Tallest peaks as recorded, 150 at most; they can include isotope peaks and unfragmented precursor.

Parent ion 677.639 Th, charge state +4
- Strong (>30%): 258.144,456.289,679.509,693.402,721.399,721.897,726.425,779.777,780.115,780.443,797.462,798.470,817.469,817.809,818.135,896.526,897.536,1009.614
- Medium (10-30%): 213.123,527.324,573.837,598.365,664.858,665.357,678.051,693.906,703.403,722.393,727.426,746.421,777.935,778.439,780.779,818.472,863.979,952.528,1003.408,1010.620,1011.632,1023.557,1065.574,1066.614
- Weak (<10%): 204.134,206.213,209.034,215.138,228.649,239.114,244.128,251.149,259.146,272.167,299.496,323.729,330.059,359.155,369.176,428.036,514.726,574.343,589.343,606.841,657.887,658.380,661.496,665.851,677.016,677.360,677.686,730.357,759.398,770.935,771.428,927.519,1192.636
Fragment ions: 215.138 [int LT] | 228.649 [y4(2+)] | 251.149 [int HL] | 258.144 [b3] | 259.146 [b3 13C] | 456.289 [y4] | 527.324 [y5] | 573.837 [y11(2+)] | 574.343 [y11(2+) 13C] | 589.343 [int PAHLVA] | 598.365 [y6] | 657.887 [y13(2+)] | 693.402 [y14(2+)] | 693.906 [y14(2+) 13C] | 703.403 [y21(3+)] | 726.425 [y7] | 727.426 [y7 13C] | 779.777 [y23(3+)] | 780.115 [y23(3+) 13C] | 780.443 [y23(3+) 13C2] | 780.779 [y23(3+) 13C3] | 797.462 [y8] | 798.470 [y8 13C] | 817.469 [y24(3+)] | 817.809 [y24(3+) 13C] | 896.526 [y9] | 897.536 [y9 13C] | 1009.614 [y10] | 1010.620 [y10 13C] | 1011.632 [y10 13C2]
Ranking: {"TGVLTQGRPALIDAPAHLVAQAAPLAR": 0.99}
Mods: none; Molecular formula: C120H203N37O34; Calculated mass: 2706.5293 Da; Intensity explained: 58%; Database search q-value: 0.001; From protein: E1-E2 cation pump ATPase fixI (fixI, A0A0H3C6P0); Taxon: Caulobacter vibrioides; Observed mass: 2706.527 Da; Stretches of unproven order: T1-V3, T5-Q6, G7-D13, P15-A16, P24-R27

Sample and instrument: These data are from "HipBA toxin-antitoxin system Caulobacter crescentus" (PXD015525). The sample was obtained from Caulobacter vibrioides NA1000. The study examines three hipBA toxin-antitoxin modules in Caulobacter crescentus and their role in antibiotic persistence and phosphorylation of aminoacyl-tRNA synthetases. These runs are an initial phosphoproteome of unstressed wild-type NA1000 in exponential growth, analysed as strong cation exchange fractions enriched for phosphopeptides. The sample: strain: NA1000; material: cells; genotype: wild type; time: exponential phase; medium: PYE; extract: SCX fraction, IMAC phosphopeptide enrichment. The digest was prepared with trypsin. The peptide ions were fragmented by HCD; the mass spectrometer was Q Exactive.